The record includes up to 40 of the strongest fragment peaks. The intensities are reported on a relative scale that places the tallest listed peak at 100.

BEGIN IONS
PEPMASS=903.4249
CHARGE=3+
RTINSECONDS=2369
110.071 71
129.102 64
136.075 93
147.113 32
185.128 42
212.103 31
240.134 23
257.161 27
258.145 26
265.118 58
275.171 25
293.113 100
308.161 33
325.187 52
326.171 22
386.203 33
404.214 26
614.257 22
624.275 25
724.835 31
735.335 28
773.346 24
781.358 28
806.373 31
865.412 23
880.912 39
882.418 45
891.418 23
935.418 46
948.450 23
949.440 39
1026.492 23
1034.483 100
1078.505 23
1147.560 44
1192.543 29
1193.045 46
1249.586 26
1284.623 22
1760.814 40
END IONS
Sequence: NPLDNSAVHPESYHIVEAMAEEQK 99%
PTMs: none | Calculated monoisotopic mass: 2707.2548 Da | Precursor error: -0.7 ppm | Explained intensity: 71% | Measured neutral mass: 2707.253 Da
Labelled peaks:
1034.48 y9
136.08 imm Y
110.07 imm H
129.10 y1-H2O
325.19 b3
1193.05 y21(2+) iso1
935.42 y8
1147.56 y10
1760.81 y15
880.91 y15(2+)
949.44 y16(2+)
386.20 y3-H2O
308.16 b3-NH3
147.11 y1
212.10 b2
806.37 y7
1192.54 y21(2+)
781.36 b14(2+)
735.34 y6
257.16 y2-H2O
404.21 y3
258.15 y2-NH3
275.17 y2
865.41 y23(3+)
948.45 b9
614.26 internal PESYH
326.17 internal PLD
1284.62 y11

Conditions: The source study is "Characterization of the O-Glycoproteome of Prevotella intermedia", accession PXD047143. The biological source of the sample is Prevotella intermedia ATCC 25611 = DSM 20706. The sample: strain: ATCC 25611. The enzyme used for digestion was trypsin. Acquired on Orbitrap Fusion Lumos.